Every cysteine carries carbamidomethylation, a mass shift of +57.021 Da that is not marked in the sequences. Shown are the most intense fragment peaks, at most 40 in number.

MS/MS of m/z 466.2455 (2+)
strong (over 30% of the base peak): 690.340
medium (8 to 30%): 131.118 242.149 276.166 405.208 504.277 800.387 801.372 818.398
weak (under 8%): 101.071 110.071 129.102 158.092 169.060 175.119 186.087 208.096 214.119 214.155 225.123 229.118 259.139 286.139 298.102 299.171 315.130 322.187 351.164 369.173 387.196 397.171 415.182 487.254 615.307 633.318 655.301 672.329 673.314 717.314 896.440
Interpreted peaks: 175.119 = y1 | 276.166 = y2 | 405.208 = y3 | 504.277 = y4 | 633.318 = y5 | 690.340 = y6 | 818.398 = y7 | 242.149 = b2 | 299.171 = b3 | 158.092 = y1-17 | 259.139 = y2-17 | 387.196 = y3-18 | 487.254 = y4-17 | 615.307 = y5-18 | 672.329 = y6-18 | 673.314 = y6-17 | 800.387 = y7-18 | 801.372 = y7-17 | 225.123 = b2-17 | 214.155 = a2 | 186.087 = internal-QG | 229.118 = internal-EV | 286.139 = internal-GEV | 315.130 = internal-QGE | 415.182 = internal-GEVE | 101.071 = imm. Q
Suggested sequence: IQGEVETR, 0.50 or LQGEVETR, 0.50
The sequence fits with Ile and with Leu.

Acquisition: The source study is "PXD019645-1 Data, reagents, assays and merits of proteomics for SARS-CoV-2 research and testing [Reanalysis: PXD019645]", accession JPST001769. The data also served to build spectral libraries for DIA and PRM assays of SARS-CoV-2 proteins. Digestion enzyme: trypsin. MS/MS acquired on Orbitrap Fusion Lumos.